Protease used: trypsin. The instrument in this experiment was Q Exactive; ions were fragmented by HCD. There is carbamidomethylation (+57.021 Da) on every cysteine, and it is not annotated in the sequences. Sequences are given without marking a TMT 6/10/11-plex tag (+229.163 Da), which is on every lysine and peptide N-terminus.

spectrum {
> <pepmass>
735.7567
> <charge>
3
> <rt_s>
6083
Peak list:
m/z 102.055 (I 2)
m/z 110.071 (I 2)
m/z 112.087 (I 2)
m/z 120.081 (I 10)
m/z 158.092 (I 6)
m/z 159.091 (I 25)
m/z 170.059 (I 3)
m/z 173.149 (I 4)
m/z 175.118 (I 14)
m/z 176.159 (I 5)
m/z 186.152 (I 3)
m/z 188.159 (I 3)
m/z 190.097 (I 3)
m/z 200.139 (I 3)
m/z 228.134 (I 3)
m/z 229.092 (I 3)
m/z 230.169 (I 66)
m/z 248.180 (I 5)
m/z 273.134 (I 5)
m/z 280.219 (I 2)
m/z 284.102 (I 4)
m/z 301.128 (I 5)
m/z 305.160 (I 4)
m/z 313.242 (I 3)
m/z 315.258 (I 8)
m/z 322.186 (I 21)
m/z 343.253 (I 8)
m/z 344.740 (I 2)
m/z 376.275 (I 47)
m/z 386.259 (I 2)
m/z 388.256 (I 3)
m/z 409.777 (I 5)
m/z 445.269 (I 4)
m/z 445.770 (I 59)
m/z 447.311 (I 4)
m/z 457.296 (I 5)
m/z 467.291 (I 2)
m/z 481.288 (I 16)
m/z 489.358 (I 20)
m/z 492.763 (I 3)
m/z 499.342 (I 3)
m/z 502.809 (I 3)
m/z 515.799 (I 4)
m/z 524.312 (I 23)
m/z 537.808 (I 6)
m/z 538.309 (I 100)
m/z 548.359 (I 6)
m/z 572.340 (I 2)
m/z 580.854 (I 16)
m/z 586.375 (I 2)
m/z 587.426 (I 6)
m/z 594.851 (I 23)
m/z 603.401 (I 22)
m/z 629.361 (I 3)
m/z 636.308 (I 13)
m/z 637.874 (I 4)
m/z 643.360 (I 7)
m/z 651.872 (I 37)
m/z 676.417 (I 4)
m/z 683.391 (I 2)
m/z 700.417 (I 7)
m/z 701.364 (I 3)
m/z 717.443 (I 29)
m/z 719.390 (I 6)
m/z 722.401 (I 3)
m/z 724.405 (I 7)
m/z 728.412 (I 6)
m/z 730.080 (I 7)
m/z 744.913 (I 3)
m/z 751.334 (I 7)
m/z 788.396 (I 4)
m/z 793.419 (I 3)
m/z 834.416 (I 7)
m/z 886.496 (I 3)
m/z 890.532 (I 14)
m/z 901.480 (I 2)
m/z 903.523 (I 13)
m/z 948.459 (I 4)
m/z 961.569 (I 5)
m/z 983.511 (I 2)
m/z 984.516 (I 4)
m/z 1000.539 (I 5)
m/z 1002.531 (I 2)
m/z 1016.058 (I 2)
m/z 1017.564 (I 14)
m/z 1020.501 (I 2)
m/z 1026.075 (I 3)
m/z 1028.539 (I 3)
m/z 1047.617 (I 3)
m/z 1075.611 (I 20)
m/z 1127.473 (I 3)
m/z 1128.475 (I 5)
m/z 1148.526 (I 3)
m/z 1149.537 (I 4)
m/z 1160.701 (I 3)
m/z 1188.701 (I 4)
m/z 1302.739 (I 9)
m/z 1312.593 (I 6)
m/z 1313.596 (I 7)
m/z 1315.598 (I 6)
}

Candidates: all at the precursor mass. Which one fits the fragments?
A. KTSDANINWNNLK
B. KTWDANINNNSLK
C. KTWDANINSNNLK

(A)
Totals of matched b and y ions: 20 for A, 4 for B and 7 for C.

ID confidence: very high
Labelled peaks: 159.091: imm W, 200.139: int(NI-28), 228.134: int(NI), 229.092: int(NN), 230.169: intact tag, 273.134: int(NW-28), 301.128: int(NW), 344.740: b2(2+), 376.275: y1, 388.256: b3(2+), 445.770: b4(2+), 481.288: b5(2+), 489.358: y2, 538.309: b6(2+), 586.375: y3-17, 587.426: b1, 594.851: b7(2+), 603.401: y3, 643.360: b8-17(2+), 651.872: b8(2+), 700.417: y4-17, 717.443: y4, 730.080: precursor-17(3+), 744.913: b9(2+), 793.419: b10-17(2+), 886.496: y5-17, 890.532: b4, 903.523: y5, 961.569: b5, 1000.539: y6-17, 1017.564: y6, 1047.617: a6, 1075.611: b6, 1160.701: a7, 1188.701: b7, 1302.739: b8